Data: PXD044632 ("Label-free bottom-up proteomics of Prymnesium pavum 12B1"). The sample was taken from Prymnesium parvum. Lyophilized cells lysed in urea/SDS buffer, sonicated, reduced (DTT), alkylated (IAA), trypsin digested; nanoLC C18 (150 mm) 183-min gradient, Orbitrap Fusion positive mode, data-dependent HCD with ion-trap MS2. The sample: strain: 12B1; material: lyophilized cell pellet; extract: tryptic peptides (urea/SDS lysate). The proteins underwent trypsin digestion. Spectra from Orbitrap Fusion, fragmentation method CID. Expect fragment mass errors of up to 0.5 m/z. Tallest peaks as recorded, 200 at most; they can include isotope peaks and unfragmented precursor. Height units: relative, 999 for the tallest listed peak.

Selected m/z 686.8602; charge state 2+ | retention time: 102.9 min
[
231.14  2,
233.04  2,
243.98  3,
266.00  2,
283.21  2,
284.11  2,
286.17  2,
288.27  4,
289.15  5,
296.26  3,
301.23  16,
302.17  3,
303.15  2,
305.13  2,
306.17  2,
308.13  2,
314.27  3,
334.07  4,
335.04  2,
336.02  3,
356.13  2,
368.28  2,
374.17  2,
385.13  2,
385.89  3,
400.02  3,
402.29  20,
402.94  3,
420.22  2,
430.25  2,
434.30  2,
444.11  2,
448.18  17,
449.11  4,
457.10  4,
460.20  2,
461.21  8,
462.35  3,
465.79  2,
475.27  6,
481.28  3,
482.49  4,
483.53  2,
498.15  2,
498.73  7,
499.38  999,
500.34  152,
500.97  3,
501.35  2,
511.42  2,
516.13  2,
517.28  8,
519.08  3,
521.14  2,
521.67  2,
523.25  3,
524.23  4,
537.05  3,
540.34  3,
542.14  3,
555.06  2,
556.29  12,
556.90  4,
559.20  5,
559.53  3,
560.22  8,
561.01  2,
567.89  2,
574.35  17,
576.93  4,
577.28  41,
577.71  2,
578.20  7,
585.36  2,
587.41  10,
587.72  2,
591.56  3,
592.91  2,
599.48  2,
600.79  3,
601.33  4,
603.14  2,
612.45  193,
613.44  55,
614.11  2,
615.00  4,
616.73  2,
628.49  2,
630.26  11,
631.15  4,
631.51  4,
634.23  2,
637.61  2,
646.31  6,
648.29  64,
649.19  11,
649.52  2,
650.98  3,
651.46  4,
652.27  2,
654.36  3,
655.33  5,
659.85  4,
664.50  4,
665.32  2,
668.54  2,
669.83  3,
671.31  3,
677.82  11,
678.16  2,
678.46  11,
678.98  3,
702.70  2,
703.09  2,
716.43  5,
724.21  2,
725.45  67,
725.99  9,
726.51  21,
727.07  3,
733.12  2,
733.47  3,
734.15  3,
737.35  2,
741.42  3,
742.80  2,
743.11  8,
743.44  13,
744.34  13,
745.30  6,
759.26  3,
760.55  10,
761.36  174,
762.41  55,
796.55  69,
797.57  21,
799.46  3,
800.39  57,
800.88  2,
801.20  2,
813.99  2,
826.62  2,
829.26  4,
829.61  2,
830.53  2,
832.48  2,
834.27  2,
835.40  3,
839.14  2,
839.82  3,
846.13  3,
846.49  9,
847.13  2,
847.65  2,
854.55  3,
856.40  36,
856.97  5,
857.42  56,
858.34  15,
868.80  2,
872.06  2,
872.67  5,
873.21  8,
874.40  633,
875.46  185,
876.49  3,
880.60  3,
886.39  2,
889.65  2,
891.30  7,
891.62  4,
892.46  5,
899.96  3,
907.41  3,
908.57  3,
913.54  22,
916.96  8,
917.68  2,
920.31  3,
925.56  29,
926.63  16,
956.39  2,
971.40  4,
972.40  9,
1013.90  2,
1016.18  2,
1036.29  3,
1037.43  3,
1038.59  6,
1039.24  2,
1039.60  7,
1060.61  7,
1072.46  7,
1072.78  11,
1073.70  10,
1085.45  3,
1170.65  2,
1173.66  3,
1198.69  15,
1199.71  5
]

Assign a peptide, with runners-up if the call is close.
DGQFEALIPNIR
Match confidence: confident

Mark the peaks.
499.38 y4, 500.34 y4 iso1, 577.28 b5, 612.45 y5, 613.44 y5 iso1, 648.29 b6, 649.19 b6 iso1, 725.45 y6, 761.36 b7, 762.41 b7 iso1, 796.55 y7, 797.57 y7 iso1, 856.40 b8-18, 857.42 b8-17, 858.34 b8-17 iso1, 874.40 b8, 875.46 b8 iso1, 925.56 y8, 926.63 y8 iso1

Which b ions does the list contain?
b5, b6, b7 and b8.

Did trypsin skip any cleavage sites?
Zero missed sites.

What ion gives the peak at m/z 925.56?
Peak at m/z 925.56, assigned y8: the last 8 residues (EALIPNIR), charge 1+.

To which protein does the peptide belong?
Pyruvate kinase (AB1Y20_019140, A0AB34JQV2), residues 105 to 116.